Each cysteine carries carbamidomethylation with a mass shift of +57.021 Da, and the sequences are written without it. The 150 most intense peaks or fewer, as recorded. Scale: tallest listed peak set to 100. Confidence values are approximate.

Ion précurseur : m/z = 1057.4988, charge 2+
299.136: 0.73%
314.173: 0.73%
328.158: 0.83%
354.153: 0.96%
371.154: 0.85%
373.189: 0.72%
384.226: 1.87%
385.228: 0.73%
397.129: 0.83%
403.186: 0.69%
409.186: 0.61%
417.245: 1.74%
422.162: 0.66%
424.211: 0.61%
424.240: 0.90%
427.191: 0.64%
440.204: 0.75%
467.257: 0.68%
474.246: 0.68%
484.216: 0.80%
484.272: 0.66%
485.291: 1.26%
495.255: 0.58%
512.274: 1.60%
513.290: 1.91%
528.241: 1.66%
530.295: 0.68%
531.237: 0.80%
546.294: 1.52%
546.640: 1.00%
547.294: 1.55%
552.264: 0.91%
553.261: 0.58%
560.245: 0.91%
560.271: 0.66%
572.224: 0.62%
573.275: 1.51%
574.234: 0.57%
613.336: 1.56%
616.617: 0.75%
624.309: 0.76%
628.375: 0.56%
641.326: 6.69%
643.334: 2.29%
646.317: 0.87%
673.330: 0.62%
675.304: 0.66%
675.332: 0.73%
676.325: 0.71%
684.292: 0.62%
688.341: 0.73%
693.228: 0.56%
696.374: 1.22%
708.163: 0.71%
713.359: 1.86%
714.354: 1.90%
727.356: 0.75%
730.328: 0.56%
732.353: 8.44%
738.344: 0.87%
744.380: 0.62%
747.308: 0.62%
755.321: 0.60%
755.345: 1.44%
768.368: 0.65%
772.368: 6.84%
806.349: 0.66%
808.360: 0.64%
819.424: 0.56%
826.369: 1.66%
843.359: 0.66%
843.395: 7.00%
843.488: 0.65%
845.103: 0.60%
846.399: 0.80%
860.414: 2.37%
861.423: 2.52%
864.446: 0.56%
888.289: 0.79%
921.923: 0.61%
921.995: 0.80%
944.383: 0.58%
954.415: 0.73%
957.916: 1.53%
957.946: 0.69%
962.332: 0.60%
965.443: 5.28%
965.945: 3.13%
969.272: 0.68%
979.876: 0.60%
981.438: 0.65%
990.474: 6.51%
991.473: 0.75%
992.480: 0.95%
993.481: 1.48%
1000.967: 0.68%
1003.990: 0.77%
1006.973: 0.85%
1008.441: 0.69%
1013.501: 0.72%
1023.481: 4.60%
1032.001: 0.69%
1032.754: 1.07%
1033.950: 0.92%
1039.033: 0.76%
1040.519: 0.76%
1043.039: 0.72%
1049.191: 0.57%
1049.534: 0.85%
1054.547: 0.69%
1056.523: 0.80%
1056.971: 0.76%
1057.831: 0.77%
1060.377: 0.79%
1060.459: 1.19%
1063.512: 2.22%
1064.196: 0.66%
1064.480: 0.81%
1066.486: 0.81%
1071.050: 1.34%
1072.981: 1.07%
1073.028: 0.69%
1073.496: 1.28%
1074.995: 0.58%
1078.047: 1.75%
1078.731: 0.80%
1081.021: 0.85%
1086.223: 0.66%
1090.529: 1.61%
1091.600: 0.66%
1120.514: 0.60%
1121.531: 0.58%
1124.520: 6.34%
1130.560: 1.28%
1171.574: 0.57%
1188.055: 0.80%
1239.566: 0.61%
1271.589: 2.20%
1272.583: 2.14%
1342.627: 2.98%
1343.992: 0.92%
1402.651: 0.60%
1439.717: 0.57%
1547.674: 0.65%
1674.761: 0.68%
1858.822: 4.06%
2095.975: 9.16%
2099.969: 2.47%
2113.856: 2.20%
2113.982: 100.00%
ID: LAAQGAEMAFTYQGEELER, 0.99
Error: +2.1 ppm
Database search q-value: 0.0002
Protein: Enoyl-[acyl-carrier-protein] reductase [NADH] (fabI, A0A0H3CEH0)
Organism: Caulobacter vibrioides
Termini: one end was not made by the enzyme
Stretches of unproven order: G5-A6, L17-R19
Fragment annotation:
384.226,b4
385.228,b4 13C
417.245,y3
495.255,b6-17
512.274,b6
546.294,y4
624.309,b7-17
641.326,b7
675.332,y5
714.354,y6-18
732.353,y6
755.345,b8-17
772.368,b8
826.369,b9-17
843.395,b9
860.414,y7
861.423,y7 13C
965.443,y17(2+)
965.945,y17(2+) 13C
990.474,b10
991.473,b10 13C
1000.967,y18(2+)
1023.481,y8
1073.496,b11-18
1124.520,y9
1271.589,y10
1272.583,y10 13C
1342.627,y11
1858.822,y16
2113.982,p

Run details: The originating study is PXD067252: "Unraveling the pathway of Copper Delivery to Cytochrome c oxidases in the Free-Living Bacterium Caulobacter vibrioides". The biological material was derived from Caulobacter vibrioides NA1000. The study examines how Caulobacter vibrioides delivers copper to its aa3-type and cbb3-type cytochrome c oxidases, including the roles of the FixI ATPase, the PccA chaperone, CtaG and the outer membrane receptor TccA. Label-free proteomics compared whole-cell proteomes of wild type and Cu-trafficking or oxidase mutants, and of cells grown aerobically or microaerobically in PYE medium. Sample details: strain: NA1000; material: whole cells. The enzyme used for digestion was trypsin. Instrument = timsTOF Pro.